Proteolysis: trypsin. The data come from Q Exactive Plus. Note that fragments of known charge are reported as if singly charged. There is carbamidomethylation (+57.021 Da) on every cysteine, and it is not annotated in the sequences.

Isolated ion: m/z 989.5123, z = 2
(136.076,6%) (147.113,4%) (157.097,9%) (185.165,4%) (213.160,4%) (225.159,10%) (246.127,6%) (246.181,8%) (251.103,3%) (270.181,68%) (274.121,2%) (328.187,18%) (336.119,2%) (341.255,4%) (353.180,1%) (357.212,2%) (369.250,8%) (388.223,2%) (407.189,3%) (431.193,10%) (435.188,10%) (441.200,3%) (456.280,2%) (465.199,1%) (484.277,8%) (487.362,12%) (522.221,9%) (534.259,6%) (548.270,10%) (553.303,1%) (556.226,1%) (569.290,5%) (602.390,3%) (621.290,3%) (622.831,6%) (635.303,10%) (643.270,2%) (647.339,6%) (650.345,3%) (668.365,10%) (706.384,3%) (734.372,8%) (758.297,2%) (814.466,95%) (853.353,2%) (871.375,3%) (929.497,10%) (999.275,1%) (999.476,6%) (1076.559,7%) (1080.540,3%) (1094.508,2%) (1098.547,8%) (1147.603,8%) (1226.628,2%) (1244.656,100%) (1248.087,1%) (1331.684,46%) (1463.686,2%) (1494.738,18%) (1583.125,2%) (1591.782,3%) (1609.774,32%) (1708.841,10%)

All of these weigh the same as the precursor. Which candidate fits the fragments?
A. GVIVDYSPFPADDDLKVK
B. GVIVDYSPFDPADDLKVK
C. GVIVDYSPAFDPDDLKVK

C: GVIVDYSPAFDPDDLKVK. b and y ion matches: 17 for A, 17 for B and 20 for C.

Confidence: secure
Interpreted peaks: imm Y at 136.076, y1 at 147.113, b2 at 157.097, internal-VI-28 at 185.165, internal-VI at 213.160, y2 at 246.181, internal-YS at 251.103, b3 at 270.181, internal-IVD at 328.187, a4 at 341.255, internal-DLK at 357.212, b4 at 369.250, internal-PAFD at 431.193, internal-PDDL at 441.200, a5 at 456.280, internal-VDYS at 465.199, b5 at 484.277, y4 at 487.362, internal-PDDLK at 569.290, y5 at 602.390, y11(2+) at 622.831, internal-PAFDPD at 643.270, b6 at 647.339, internal-PDDLKV at 668.365, b7 at 734.372, y7 at 814.466, y8 at 929.497, y9 at 1076.559, y10 at 1147.603, y11 at 1244.656, y12 at 1331.684, y13 at 1494.738, y14-18 at 1591.782, y14 at 1609.774, y15 at 1708.841